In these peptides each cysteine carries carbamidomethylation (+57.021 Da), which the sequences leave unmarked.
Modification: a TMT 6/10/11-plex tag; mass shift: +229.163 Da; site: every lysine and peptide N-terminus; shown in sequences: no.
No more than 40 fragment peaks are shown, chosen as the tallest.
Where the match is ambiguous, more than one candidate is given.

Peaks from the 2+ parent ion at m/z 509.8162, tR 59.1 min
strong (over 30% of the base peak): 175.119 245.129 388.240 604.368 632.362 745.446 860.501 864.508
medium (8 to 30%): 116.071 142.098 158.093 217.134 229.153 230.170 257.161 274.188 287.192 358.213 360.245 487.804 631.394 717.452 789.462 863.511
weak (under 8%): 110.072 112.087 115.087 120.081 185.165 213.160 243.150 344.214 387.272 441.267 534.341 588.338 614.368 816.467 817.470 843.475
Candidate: GTPFIVR
P(correct): 99%
Modifications: only the fixed ones
Bond coverage: 6 of 6
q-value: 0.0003
Species: Drosophila melanogaster
Order taken from the database: none
Marked peaks: 175.12 = y1 +R, 274.19 = y2 +V, 387.27 = y3 +I, 534.34 = y4 +F, 631.39 = y5 +P, 287.19 = b1 +G, 388.24 = b2 +T, 632.36 = b4 +PF, 745.45 = b5 +I, 158.09 = y1-NH3, 257.16 = y2-NH3, 614.37 = y5-NH3, 358.21 = y6-NH3(2+), 360.25 = a2, 604.37 = a4, 717.45 = a5, 185.17 = internal IV-CO, 213.16 = internal IV, 217.13 = internal PF-CO, 245.13 = internal PF, 112.09 = immonium R-NH3, 120.08 = immonium F, 230.17 = cleaved tag

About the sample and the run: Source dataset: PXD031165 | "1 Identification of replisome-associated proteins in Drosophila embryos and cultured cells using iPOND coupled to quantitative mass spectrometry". Biological source: Drosophila melanogaster. Sample conditions: extract: iPOND streptavidin pull-down of EdU-labelled nascent chromatin; multiplexed conditions: EdU pulse and thymidine chase replicates. Proteins were digested with trypsin. Fragmented by HCD.